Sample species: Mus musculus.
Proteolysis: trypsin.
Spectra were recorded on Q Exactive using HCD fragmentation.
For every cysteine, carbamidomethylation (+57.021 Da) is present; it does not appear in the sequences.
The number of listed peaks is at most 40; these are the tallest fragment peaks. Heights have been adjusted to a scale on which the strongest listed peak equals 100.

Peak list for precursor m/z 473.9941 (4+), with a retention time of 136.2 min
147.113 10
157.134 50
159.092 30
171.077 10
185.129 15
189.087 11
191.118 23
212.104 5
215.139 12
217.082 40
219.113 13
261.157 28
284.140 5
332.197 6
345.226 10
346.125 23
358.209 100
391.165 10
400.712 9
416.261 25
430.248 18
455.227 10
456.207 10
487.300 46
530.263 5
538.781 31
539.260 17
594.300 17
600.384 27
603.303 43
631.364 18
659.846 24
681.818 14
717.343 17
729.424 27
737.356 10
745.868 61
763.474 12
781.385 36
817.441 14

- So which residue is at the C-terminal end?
  K (lysine).

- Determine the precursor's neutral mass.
  1891.947 Da, from (m/z − 1.00728) × 4.

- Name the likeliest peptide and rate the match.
  ALFAGDIEEMVERREK (0.99)

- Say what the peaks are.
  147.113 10 y1
157.134 50 a2
159.092 30 ?
171.077 10 ?
185.129 15 b2
189.087 11 ?
191.118 23 ?
212.104 5 ?
215.139 12 ?
217.082 40 ?
219.113 13 ?
261.157 28 ?
284.140 5 ?
332.197 6 b3
345.226 10 ?
346.125 23 ?
358.209 100 ?
391.165 10 ?
400.712 9 ?
416.261 25 ?
430.248 18 ?
455.227 10 ?
456.207 10 ?
487.300 46 ?
530.263 5 y8-NH3(2+)
538.781 31 y8(2+)
539.260 17 ?
594.300 17 y9-H2O(2+)
600.384 27 ?
603.303 43 y9(2+)
631.364 18 ?
659.846 24 y10(2+)
681.818 14 ?
717.343 17 ?
729.424 27 ?
737.356 10 y12-NH3(2+)
745.868 61 y12(2+)
763.474 12 ?
781.385 36 y13(2+)
817.441 14 ?

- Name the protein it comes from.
  Zinc phosphodiesterase ELAC protein 2 (Elac2, Q80Y81), residues 765 to 780.

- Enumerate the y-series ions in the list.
  y1, y8, y9, y10, y12 and y13.